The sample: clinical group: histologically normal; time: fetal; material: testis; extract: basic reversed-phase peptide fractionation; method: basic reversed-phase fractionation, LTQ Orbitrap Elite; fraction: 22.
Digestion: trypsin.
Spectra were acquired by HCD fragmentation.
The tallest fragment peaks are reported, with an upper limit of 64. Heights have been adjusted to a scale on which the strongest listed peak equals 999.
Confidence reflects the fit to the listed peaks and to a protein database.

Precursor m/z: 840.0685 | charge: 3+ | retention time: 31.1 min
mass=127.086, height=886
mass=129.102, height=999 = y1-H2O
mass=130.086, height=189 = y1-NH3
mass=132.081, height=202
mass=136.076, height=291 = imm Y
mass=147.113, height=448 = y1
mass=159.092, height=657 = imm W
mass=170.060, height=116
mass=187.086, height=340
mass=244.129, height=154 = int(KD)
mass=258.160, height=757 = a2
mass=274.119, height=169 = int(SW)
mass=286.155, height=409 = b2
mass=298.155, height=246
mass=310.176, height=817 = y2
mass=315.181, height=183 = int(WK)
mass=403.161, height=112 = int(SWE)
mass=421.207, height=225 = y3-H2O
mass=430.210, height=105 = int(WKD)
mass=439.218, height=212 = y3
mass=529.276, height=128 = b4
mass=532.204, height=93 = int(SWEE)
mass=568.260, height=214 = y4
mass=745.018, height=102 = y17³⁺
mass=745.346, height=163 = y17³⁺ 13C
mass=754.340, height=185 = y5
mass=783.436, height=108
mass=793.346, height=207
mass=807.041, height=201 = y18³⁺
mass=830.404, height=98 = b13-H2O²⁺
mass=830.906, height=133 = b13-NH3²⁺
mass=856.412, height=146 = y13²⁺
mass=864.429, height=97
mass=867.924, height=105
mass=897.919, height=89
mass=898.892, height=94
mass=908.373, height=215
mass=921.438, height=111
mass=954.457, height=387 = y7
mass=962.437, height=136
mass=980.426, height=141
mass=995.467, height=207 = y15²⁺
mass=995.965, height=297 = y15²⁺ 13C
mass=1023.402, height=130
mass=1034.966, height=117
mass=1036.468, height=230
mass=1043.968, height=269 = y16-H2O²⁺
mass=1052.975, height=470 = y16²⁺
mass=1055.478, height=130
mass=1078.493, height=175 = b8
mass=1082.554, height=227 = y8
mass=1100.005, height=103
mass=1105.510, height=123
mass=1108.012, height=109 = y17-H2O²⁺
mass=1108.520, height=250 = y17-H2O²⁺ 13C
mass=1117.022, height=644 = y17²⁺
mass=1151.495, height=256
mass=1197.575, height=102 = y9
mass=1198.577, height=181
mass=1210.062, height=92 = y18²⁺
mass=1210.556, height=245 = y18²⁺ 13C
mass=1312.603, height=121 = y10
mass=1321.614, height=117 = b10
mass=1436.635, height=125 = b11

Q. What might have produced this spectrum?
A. {"VWKDYDRDKDDKISWEEYK": 0.99}